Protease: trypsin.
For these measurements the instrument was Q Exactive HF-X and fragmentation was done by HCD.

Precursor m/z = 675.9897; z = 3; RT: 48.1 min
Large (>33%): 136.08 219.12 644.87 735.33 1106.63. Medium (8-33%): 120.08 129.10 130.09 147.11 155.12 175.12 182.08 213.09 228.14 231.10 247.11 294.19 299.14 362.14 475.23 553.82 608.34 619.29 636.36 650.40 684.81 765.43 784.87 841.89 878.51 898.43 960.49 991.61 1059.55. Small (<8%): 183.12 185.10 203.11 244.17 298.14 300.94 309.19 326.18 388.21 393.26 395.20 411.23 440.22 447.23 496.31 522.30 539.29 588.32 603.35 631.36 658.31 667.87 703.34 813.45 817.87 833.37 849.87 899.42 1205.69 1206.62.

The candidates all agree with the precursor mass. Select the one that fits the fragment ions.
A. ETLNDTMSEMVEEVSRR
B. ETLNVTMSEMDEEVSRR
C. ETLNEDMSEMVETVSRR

The answer is B. For the b and y ions, the match counts are 6 for A, 9 for B and 5 for C.

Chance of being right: 99%
Matched peaks: 175.12 = y1 +R; 388.21 = y6++; 619.29 = y10++; 684.81 = y11++ +M; 735.33 = y12++ +T; 784.87 = y13++ +V; 841.89 = y14++ +N; 898.43 = y15++ +L; 231.10 = b2 +ET; 833.37 = y14-NH3++; 213.09 = b2-H2O; 326.18 = b3-H2O; 440.22 = b4-H2O; 539.29 = b5-H2O; 203.11 = a2
Probably co-isolated: M[+15.9949]VDLLDKEVFK, charge 2, m/z 676.87; its peaks: 147.11 = y1; 247.11 = b2; 294.19 = y2; 362.14 = b3; 475.23 = b4; 522.30 = y4; 588.32 = b5; 650.40 = y5; 703.34 = b6; 765.43 = y6; 878.51 = y7; 960.49 = b8; 1059.55 = b9; 1106.63 = y9; 1205.69 = y10; 1206.62 = b10